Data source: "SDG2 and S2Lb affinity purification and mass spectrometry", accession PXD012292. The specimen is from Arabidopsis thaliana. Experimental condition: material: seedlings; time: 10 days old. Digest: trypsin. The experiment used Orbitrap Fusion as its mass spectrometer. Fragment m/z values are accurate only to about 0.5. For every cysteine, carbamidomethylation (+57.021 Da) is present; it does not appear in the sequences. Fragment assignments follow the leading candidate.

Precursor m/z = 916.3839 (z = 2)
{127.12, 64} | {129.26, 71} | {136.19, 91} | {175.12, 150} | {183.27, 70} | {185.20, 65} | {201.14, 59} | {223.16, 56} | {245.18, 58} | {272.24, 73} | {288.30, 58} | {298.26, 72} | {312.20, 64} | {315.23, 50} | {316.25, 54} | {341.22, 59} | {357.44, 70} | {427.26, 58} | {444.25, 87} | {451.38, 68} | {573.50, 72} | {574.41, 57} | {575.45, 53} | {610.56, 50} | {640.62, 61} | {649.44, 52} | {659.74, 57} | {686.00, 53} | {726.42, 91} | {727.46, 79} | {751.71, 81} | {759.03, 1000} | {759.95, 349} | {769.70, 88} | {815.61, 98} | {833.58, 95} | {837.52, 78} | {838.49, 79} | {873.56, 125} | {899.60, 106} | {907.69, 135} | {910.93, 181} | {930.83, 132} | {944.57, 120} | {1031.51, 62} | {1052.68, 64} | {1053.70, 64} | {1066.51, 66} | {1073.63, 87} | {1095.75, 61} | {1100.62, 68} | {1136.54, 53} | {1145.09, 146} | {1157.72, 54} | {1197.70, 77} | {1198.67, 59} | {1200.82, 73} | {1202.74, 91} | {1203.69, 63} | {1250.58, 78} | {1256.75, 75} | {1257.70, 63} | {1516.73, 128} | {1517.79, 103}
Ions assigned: y3 +YLR at 451.38 | y5 +CD at 726.42 | y6 +F at 873.56 | y7 +A at 944.57 | y8 +E at 1073.63 | y9 +E at 1202.74 | y12 +PGC at 1516.73 | y12^2 at 759.03 | y13^2 +L at 815.61 | b3 +DSL at 316.25 | b2-H2O at 185.20 | b3-H2O at 298.26 | y1 or a2 at 175.12 | precursor-H2O^2 at 907.69 | imm Y at 136.19 | y9+i at 1203.69 | y12+i at 1517.79
Call: DSLPGCEEAFCDYLR
Certainty: very strong
Runners-up: n/a
Mods: only the fixed ones
Mass error: -1.1 ppm
Explained intensity: 41%
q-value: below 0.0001
Neutral mass: 1830.753 Da
Residues the ladder does not order: D1-S2, P4-C6, C11-D12, Y13-R15